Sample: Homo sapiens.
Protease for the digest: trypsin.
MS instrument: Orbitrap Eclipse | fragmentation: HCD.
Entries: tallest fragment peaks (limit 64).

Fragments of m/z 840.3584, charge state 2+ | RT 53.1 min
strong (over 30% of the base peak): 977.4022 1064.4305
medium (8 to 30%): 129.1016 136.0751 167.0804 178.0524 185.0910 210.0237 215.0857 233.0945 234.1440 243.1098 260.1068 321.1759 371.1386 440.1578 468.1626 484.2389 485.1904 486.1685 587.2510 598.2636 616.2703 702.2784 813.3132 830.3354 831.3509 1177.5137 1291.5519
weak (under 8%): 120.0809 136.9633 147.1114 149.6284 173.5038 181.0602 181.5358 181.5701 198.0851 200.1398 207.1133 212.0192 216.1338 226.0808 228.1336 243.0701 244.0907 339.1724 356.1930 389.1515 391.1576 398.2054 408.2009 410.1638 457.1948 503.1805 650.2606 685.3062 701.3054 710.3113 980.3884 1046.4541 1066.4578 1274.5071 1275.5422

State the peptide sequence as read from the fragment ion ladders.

The precursor ion (m/z 840.3584, charge 2+) has a neutral mass of 1678.702 Da.

Series: y; read from: C-terminus; start: water plus a proton (19.018):
y1 147.1114: +128.0936 = K
y2 234.1440: +87.0326 = S
y3 321.1759: +87.0319 = S
y4 484.2389: +163.0630 = Y
y5 587.2510: +103.0121 = C
y6 702.2784: +115.0274 = D
y7 830.3354: +128.0570 = Q
y8 977.4022: +147.0668 = F
y9 1064.4305: +87.0283 = S
y10 1177.5137: +113.0832 = L/I
y11 1291.5519: +114.0382 = N
Remaining mass between the last y ion and MH+: 388.16 = a gap (residues unknown)

b series read N-terminus first; origin at a proton (1.007):
b? 389.1515: +388.1442 = a gap (residues unknown)
b? 616.2703: +227.1188 = possibly A + R, or L/I + N, or Q + V

That gives [gap 388.1442]NLSFQDCYSSK; these steps do not settle the rest. L is written for L/I.

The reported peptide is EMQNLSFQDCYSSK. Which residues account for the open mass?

388.1442 Da is EMQ, whose residues add up to 388.142.
The peptide's calculated mass is 1678.697 Da.

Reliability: 99%
Annotation:
120.0809 → F immonium
129.1016 → y1-H2O
136.0751 → Y immonium
147.1114 → y1
200.1398 → int. NL-CO
216.1338 → y2-H2O
228.1336 → int. NL
233.0945 → a2
234.1440 → y2
243.1098 → int. QN
244.0907 → int. QD
260.1068 → int. MQ
321.1759 → y3
356.1930 → int. QNL
371.1386 → b3-H2O
389.1515 → b3
391.1576 → int. FQD
484.2389 → y4
486.1685 → b4-NH3
587.2510 → y5
598.2636 → b5-H2O
616.2703 → b5
685.3062 → b6-H2O
701.3054 → y12-H2O^2
702.2784 → y6
710.3113 → y12^2
813.3132 → y7-NH3
830.3354 → y7
831.3509 → p-H2O^2
977.4022 → y8
1064.4305 → y9
1177.5137 → y10
1291.5519 → y11